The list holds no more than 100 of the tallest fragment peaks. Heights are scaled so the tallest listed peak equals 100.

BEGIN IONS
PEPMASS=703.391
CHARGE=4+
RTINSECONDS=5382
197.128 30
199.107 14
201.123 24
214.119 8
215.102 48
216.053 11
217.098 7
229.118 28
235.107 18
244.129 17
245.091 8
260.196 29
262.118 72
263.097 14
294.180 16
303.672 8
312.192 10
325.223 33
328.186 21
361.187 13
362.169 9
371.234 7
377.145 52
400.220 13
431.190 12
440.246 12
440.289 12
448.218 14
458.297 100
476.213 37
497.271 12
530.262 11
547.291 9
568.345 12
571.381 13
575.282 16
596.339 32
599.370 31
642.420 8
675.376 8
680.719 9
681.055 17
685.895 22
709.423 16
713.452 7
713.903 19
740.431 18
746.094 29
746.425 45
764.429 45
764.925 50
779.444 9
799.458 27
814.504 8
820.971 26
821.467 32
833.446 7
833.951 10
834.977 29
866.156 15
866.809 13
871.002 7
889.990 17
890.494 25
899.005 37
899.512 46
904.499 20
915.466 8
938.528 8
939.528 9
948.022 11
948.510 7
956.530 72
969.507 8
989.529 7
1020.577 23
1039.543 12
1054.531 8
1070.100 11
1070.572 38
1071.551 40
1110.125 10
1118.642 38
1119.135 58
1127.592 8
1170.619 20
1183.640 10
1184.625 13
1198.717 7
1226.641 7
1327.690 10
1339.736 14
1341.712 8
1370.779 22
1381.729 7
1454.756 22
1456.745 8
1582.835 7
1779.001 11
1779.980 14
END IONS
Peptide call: VDFNVPVKDGVITNDNRITAALPTIK, 99%
Modified residues: none
Calculated mass: 2809.5338 Da
Share of listed intensity explained: 69%
Bond coverage: 20 of 25
Protein match: Phosphoglycerate kinase (pgk, Q8DVV2)
Residues the ladder does not order: N14-D15, N16-I18, P23-T24, I25-K26
Assigned peaks: 197.128 = internal-VP, 199.107 = internal-PT, 214.119 = internal-NV, 215.102 = b2+, 244.129 = internal-KD, 260.196 = y2+, 262.118 = internal-FN, 294.180 = internal-LPT-H2O, 312.192 = internal-LPT, 325.223 = internal-PVK, 361.187 = internal-FNV, 362.169 = b3+, 377.145 = internal-DFN, 400.220 = internal-VKDG, 440.289 = y4-H2O+, 448.218 = a4+, 458.297 = y4+, 476.213 = b4+, 497.271 = internal-PVKDG, 547.291 = a5+, 571.381 = y5+, 575.282 = b5+, 596.339 = internal-PVKDGV, 599.370 = y11++, 642.420 = y6+, 680.719 = y19+++, 681.055 = y19+++ isotope, 713.452 = y7+, 713.903 = y13++, 746.094 = y21+++, 746.425 = y21+++ isotope, 764.429 = y14++, 764.925 = y14++ isotope, 814.504 = y8+, 820.971 = y15++, 821.467 = y15++ isotope, 866.156 = y24+++, 890.494 = y17-NH3++, 899.005 = y17++, 899.512 = y17++ isotope, 904.499 = y25+++, 948.022 = y18-NH3++, 956.530 = y18++, 1020.577 = y19++, 1054.531 = b10-NH3+, 1070.100 = y20++, 1071.551 = b10+, 1110.125 = y21-NH3++, 1118.642 = y21++, 1119.135 = y21++ isotope, 1170.619 = b11+, 1779.001 = y17-H2O+, 1779.980 = y17-NH3+

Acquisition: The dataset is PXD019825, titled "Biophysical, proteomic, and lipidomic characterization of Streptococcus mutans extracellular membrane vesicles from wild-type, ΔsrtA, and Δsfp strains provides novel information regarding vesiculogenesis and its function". The analysed material came from Streptococcus mutans serotype C. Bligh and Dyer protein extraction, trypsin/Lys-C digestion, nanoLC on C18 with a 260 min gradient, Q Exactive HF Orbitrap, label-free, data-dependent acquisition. The sample: material: cytoplasmic membrane; medium: Terleckyj defined medium; genotype: wild type. The digest was prepared with trypsin. The instrument was Q Exactive HF.